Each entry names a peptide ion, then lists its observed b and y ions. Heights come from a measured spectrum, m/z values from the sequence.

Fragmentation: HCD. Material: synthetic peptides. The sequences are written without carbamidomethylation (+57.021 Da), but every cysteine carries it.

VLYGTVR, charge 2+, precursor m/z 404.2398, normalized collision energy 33
708.404(214) y6 / 595.320(999) y5 / 432.257(314) y4 / 375.235(260) y3 / 298.164(58) y5(2+) / 274.187(25) y2 /
213.160(100) b2 / 175.119(438) y1

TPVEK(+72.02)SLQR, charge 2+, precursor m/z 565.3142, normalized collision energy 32
955.509(10) b8 / 931.521(357) y7 / 832.452(999) y6 / 703.410(330) y5 / 627.335(108) b5 / 514.790(511) y8(2+) /
503.294(410) y4 / 466.264(185) y7(2+) / 427.219(102) b4 / 416.262(129) y3 / 352.208(43) y5(2+) / 303.178(176) y2 /
298.176(301) b3 / 252.150(65) y4(2+) / 199.108(445) b2 / 175.119(902) y1

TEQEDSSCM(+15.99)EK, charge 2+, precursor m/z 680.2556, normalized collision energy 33
670.253(182) y5 / 436.660(74) y7(2+) / 276.155(870) y2 / 231.098(87) b2 / 147.113(999) y1

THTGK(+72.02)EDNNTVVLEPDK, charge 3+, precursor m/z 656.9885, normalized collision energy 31
1170.502(80) b10 / 1069.454(40) b9 / 1014.547(36) y9 / 955.412(125) b8 / 900.504(79) y8 / 841.369(106) b7 /
799.456(312) y7 / 726.342(324) b6 / 700.388(999) y6 / 601.319(532) y5 / 597.299(194) b5 / 585.755(204) b10(2+) /
535.231(124) b9(2+) / 488.235(157) y4 / 421.188(143) b7(2+) / 400.232(136) y7(2+) / 397.183(326) b4 / 363.674(34) b6(2+) /
359.193(922) y3 / 350.697(94) y6(2+) / 299.153(106) b5(2+) / 262.140(97) y2 / 239.114(404) b2 / 180.100(51) y3(2+) /
147.113(708) y1

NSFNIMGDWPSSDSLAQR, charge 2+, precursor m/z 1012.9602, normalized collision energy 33
1562.727(98) y14 / 1449.643(439) y13 / 1318.602(410) y12 / 1261.581(99) y11 / 1146.554(767) y10 / 960.474(999) y9 /
863.422(68) y8 / 576.278(139) b5 / 574.331(519) y5 / 463.194(159) b4 / 374.215(81) y3 / 349.151(351) b3 /
303.178(87) y2 / 202.082(226) b2 / 175.119(598) y1

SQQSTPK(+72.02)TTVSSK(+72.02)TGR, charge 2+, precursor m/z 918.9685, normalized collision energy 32
1621.839(19) y14 / 1605.797(16) b14 / 1493.781(168) y13 / 1406.749(160) y12 / 1305.701(999) y11 / 1208.648(44) y10 /
1008.532(208) y9 / 907.484(244) y8 / 806.437(194) y7 / 803.402(17) b14(2+) / 707.368(48) y6 / 703.878(5) y12(2+) /
653.354(82) y11(2+) / 629.289(16) b6 / 620.336(122) y5 / 609.304(11) b11(2+) / 604.828(23) y10(2+) / 533.304(107) y4 /
431.188(51) b4 / 344.156(221) b3 / 333.188(119) y3 / 232.140(48) y2 / 216.098(645) b2 / 175.119(137) y1